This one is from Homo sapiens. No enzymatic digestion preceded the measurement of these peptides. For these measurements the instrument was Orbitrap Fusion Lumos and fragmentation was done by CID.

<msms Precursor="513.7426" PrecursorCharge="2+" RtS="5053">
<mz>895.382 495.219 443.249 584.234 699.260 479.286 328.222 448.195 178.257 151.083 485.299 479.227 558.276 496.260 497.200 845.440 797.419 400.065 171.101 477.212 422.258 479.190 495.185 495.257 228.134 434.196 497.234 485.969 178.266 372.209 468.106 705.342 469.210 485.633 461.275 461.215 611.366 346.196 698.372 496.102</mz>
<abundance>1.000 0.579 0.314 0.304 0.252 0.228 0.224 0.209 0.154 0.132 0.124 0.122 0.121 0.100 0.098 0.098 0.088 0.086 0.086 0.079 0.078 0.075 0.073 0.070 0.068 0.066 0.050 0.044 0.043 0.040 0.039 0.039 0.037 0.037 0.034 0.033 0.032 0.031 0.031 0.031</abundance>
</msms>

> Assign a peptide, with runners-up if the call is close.
SSFFDDPVL (99%)

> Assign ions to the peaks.
895.382: b(8) | 443.249: y(4) | 584.234: b(5) | 699.260: b(6) | 328.222: y(3) | 558.276: y(5) | 497.200: int(SFFD) | 705.342: y(6) | 469.210: b(4)

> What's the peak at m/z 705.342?
The ion observed at m/z 705.342 is y(6). It represents the last 6 residues (FDDPVL), charge 1+.